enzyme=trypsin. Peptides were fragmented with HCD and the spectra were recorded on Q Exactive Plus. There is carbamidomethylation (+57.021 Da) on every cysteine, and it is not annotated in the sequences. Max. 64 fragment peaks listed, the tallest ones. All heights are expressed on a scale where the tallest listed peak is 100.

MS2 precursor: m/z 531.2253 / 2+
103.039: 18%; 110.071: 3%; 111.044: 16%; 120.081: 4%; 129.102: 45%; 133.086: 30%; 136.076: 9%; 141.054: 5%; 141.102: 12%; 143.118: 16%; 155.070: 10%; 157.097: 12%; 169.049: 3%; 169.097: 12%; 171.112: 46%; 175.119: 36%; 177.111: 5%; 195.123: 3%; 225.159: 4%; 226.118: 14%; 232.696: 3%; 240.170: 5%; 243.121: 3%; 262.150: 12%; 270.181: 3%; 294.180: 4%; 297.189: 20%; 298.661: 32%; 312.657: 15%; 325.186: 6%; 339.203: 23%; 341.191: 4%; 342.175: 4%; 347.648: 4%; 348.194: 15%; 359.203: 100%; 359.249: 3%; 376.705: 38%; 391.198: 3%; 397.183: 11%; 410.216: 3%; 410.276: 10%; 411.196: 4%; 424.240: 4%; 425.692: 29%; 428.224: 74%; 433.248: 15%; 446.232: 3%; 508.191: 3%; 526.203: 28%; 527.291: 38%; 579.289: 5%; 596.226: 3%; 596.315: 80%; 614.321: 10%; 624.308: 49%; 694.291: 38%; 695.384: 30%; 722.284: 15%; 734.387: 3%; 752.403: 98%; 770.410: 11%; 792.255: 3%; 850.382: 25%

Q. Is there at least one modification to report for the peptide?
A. Affirmative: phosphorylation on S4 and phosphorylation on S6.

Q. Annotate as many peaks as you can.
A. 175.119 [y1 +R], 262.150 [y2 +S], 359.203 [y3 +P], 526.203 [y4 +S[Phospho]], 171.112 [b2 +LG], 270.181 [b3 +V], 341.191 [y3-18], 342.175 [y3-17], 428.224 [y4-98], 508.191 [y4-18], 527.291 [y5-98], 694.291 [y6-98], 347.648 [y6-98^2], 397.183 [y7-98^2], 850.382 [y8-98], 425.692 [y8-98^2], 339.203 [b4-98], 143.118 [a2], 129.102 [int GV-28], 157.097 [int GV]

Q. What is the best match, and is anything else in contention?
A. LGVS[Phospho]VS[Phospho]PSR
Estimated confidence: 99%

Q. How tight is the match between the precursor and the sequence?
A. Calc. m/z 531.2250, error +0.5 ppm.

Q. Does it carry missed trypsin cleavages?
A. No missed sites.